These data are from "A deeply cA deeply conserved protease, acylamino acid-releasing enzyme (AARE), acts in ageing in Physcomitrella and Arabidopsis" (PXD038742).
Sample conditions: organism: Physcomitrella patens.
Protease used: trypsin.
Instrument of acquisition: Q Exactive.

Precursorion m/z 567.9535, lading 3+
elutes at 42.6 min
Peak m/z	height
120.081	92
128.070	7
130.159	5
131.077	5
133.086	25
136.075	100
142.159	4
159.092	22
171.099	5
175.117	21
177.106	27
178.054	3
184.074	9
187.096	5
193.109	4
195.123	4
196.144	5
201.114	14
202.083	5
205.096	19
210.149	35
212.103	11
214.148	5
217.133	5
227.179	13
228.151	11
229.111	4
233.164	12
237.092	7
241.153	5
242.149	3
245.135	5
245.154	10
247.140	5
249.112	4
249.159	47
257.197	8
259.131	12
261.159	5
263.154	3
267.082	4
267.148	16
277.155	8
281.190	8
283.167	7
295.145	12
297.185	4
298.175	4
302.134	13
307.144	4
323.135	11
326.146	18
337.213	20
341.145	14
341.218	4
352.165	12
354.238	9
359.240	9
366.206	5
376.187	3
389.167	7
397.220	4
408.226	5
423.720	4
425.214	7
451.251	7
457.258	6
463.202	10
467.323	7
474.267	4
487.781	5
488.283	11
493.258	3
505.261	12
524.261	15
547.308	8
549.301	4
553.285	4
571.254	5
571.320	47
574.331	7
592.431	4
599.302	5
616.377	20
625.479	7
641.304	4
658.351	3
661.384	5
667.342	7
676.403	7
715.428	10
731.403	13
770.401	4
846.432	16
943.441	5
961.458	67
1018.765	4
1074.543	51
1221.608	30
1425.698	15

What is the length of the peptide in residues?
It has 14 residues.

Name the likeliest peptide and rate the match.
{"YLGFFLDDDKELAR": 0.99}

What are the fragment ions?
175.12 y1; 359.24 y3; 488.28 y4; 616.38 y5; 731.40 y6; 366.21 y6++; 846.43 y7; 423.72 y7++; 961.46 y8; 1074.54 y9; 1221.61 y10; 1425.70 y12; 277.16 b2; 943.44 y8-H2O; 249.16 a2; 205.10 internal GF; 233.16 internal FL-CO; 261.16 internal FL; 267.15 internal FF-CO; 295.15 internal FF; 352.17 internal GFF; 376.19 internal FLD; 408.23 internal FFL; 120.08 imm F; 136.08 imm Y

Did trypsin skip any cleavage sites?
1, namely after K10.

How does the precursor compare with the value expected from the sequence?
The calculated m/z is 567.9543, so the error is -1.4 ppm.